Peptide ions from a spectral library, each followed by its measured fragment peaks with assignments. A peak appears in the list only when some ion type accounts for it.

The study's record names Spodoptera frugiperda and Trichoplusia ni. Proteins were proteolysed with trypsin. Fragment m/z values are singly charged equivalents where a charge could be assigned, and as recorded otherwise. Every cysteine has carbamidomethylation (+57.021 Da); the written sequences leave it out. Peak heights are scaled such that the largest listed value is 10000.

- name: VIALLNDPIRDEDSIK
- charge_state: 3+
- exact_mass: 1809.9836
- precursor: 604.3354
m/z (Th)	Abund	assignment
1598.841	10000	y14
1072.566	2930	y9
185.165	2925	a2
1414.722	2380	y12
1527.804	2146	y13
1301.634	1376	y11
213.160	1282	b2
1711.927	979	y15
147.113	734	y1
284.198	593	b3
347.229	540	y3
1580.824	523	y14-H2O
185.129	485	internal-IA
157.134	390	internal-IA-CO
130.087	299	y1-NH3
129.103	284	y1-H2O
1187.595	259	y10
591.298	246	y5
343.161	222	internal-LND
298.213	221	internal-IAL
260.198	180	y2
462.256	146	y4
ID confidence: very strong, 99%

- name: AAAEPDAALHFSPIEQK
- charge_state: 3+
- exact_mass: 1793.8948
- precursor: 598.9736
m/z (Th)	Abund	assignment
1452.756	10000	y13
985.517	3466	y8
143.082	3161	b2
214.119	2238	b3
129.102	2160	y1-H2O
147.113	2060	y1
848.447	1053	y7
258.145	1047	y2-NH3
620.841	926	y11++
701.378	904	y6
826.920	891	y15++
614.356	848	y5
120.081	799	F immonium
130.086	797	y1-NH3
678.363	753	y12++
355.161	683	internal-PDAA
782.890	654	y14-NH3++
1098.591	654	y9
493.263	647	y8++
343.164	602	b4
258.109	592	internal-DAA
ID confidence: very strong, 99%

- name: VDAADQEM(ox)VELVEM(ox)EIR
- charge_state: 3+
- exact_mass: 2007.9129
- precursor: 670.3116
m/z (Th)	Abund	assignment
693.326	10000	y5
792.396	8931	y6
905.477	8262	y7
215.103	5840	b2
1034.519	5537	y8
876.340	4321	b8
841.482	4028	y7-CH4SO
629.326	3755	y5-CH4SO
728.397	3486	y6-CH4SO
564.281	3267	y4
175.120	2720	y1
286.141	2556	b3
187.107	1321	a2
417.246	1284	y3
500.285	1046	y4-CH4SO
288.205	1025	y2
357.176	906	b4
1104.447	894	b10
277.086	888	internal-EM(ox)
376.157	785	internal-EM(ox)V
158.092	675	y1-NH3
ID confidence: very strong, 99%